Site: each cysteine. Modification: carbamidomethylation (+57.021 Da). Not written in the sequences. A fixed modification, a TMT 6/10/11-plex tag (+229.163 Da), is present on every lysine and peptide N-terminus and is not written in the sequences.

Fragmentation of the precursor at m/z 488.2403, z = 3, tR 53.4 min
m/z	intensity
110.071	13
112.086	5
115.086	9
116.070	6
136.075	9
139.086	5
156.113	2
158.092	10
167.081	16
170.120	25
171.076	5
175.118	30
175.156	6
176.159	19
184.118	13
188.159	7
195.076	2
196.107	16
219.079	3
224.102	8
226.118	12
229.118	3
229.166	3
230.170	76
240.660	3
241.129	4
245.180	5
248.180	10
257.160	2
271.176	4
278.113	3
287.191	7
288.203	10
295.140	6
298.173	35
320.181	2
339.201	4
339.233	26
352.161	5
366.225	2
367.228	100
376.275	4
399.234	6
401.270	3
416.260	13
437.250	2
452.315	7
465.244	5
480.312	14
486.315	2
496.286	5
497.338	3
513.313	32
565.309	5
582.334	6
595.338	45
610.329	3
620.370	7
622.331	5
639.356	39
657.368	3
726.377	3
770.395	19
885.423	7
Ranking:
- HLDMGS[+79.9663]PQLR	0.99
Mods: phosphorylation on S6; Theoretical neutral mass: 1461.7002 Da; Explained intensity: 71%; Cleavages seen: 8 of 9; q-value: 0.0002; Protein: Centrosomal protein of 68 kDa (CEP68, Q76N32); Organism: Homo sapiens; Neutral mass: 1461.699 Da
Annotation:
  175.12 y1
  288.20 y2
  416.26 y3
  513.31 y4
  257.16 y4++
  367.23 b1
  184.12 b1++
  480.31 b2
  240.66 b2++
  595.34 b3
  298.17 b3++
  726.38 b4
  158.09 y1-NH3
  271.18 y2-NH3
  399.23 y3-NH3
  496.29 y4-NH3
  582.33 y5-H3PO4
  639.36 y6-H3PO4
  320.18 y6-H3PO4++
  770.40 y7-H3PO4
  885.42 y8-H3PO4
  339.23 a1
  452.32 a2
  226.12 internal PQ
  229.12 internal LD
  339.20 internal PQL
  110.07 H immonium
  112.09 R-NH3 immonium
  230.17 cleaved tag

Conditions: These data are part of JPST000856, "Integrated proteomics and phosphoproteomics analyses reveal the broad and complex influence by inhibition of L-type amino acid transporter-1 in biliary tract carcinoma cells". Sample from Homo sapiens. Proteolytic enzyme: trypsin. Instrument = Q Exactive.